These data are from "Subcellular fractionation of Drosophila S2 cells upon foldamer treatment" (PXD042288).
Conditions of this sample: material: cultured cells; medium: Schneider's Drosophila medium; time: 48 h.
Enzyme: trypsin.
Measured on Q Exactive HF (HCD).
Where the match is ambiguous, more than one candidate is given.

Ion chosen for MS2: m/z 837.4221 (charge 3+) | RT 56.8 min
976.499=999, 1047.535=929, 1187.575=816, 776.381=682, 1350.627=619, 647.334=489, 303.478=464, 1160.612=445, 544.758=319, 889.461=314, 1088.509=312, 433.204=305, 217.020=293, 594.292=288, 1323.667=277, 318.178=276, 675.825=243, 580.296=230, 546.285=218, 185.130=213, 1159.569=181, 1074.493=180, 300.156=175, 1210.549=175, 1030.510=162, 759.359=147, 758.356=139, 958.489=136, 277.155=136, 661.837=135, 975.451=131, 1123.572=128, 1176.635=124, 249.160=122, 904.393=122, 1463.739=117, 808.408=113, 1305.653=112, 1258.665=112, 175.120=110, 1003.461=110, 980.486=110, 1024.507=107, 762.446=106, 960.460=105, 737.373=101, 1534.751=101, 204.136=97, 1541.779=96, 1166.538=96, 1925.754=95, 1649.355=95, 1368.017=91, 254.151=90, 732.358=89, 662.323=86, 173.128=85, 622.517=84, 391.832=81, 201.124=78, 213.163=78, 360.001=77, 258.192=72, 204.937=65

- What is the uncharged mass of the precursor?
  Evaluating 3 × (m/z − 1.00728) gives 2509.244 Da.

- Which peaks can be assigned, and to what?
  y2 +GK (204.14) | y3 +N (318.18) | y4 +D (433.20) | y5 +L (546.29) | y6 +T (647.33) | y7 +E (776.38) | y8 +L (889.46) | y9 +S (976.50) | y10 +A (1047.54) | y11 +L (1160.61) | y12 +Y (1323.67) | b2 +LA (185.13) | b3 +D (300.16) | b8 (960.46) | b9 +Q (1088.51) | b9++ (544.76) | b10 +V (1187.58) | b10++ (594.29) | b11 +Y (1350.63) | b11++ (675.83) | b12 +L (1463.74) | b12++ (732.36) | b13 +A (1534.75) | y7-H2O (758.36) | y7-NH3 (759.36) | y9-H2O (958.49) | y10-NH3 (1030.51) | y12-H2O (1305.65) | b9-CH4SO (1024.51) | b10-CH4SO (1123.57) | internal SL-CO (173.13) | internal SL (201.12) | internal YL-CO (249.16) | internal YL (277.16)

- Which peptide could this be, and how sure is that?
  LADLM[Oxidation]ERDQVYLASLETLDNGK
Match confidence: 99%

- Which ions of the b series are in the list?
  b2, b3, b8, b9, b10, b11, b12 and b13.

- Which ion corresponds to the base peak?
  The peak at m/z 976.499 comes from y9, that is, the last 9 residues (SLETLDNGK), charge 1+.

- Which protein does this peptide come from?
  aldehyde dehydrogenase (NAD(+)) (Q4QPQ0), residues 154 to 175 (not unique: other genes encoding it, 2).

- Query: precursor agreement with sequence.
  The expected m/z is 837.4196, making the error +3.0 ppm.